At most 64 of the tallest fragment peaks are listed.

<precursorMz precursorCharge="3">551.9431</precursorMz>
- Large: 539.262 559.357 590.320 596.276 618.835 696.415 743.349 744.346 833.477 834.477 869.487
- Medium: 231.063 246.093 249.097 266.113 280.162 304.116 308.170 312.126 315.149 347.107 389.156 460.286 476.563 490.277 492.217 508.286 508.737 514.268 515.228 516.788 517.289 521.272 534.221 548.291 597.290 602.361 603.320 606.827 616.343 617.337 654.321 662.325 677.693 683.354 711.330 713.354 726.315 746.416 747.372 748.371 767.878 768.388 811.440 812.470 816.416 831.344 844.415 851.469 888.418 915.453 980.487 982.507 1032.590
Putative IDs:
- C(+71.04)NEGFAQHHVATIR [90%]
Modified residues: propionamide on C1
Formula: C70H108N24O21S
Mass error: +14.1 ppm
Matched intensity: 21%
Bonds covered: 8 of 13
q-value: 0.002
Neutral mass: 1652.807 Da
Matched peaks:
| m/z | ion |
|---|---|
| 696.415 | y6 |
| 559.357 | y5 |
| 590.320 | y10++ |
| 833.477 | y7 |
| 618.835 | y11++ |
| 683.354 | y12++ |
| 460.286 | y4 |
| 308.170 | int(HVA) |
| 516.788 | y9++ |

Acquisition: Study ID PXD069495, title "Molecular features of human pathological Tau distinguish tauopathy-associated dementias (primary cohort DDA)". Sample: Homo sapiens. Sample conditions: material: cerebral cortex; clinical group: chronic traumatic encephalopathy; extract: sarkosyl-insoluble fraction. Protease used: trypsin. Acquisition was done on timsTOF Pro.